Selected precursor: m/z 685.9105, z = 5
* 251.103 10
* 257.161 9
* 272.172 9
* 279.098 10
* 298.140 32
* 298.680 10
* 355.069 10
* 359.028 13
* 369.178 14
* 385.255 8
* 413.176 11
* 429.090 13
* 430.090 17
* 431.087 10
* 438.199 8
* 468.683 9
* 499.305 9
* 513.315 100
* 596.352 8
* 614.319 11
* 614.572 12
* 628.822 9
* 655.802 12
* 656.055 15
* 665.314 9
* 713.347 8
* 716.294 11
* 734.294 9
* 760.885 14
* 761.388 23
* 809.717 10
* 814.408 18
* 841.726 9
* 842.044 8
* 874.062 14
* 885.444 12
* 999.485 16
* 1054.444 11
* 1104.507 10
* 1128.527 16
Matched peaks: 513.315: y5+, 257.161: y5++, 814.408: y8+, 885.444: y9+, 999.485: y10+, 1128.527: y11+, 1104.507: y21++, 874.062: y26+++, 279.098: b2+, 734.294: b7+, 716.294: b7-H2O+, 251.103: a2+, 298.140: int PEA, 369.178: int PEAA, 413.176: int PGSGN
Candidate: YDPEAASAPGSGNPC(+57.02)HEASAAQKENAGEDPGLAR at M+1
Confidence in the match: 0.90
Modifications: carbamidomethylation on C15
Elemental formula: C140H214N44O55S
Monoisotopic mass: 3423.5022 Da
Share of listed intensity explained: 52%
Backbone bonds with an ion: 9 of 33
Protein match: Dermcidin (DCD, P81605)
Location: 20-53
Organism: Homo sapiens
Precursor neutral mass: 3424.516 Da (M+1 peak)

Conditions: Taxonomy: Homo sapiens. Conditions of this sample: strain: primary adipose-derived stem cells; medium: StemPro E8 serum- and albumin-free medium; time: 24 h preconditioning; method: nanoUPLC C18 reversed phase, Q Exactive Plus, positive mode, label-free. The peptide ions were fragmented by HCD.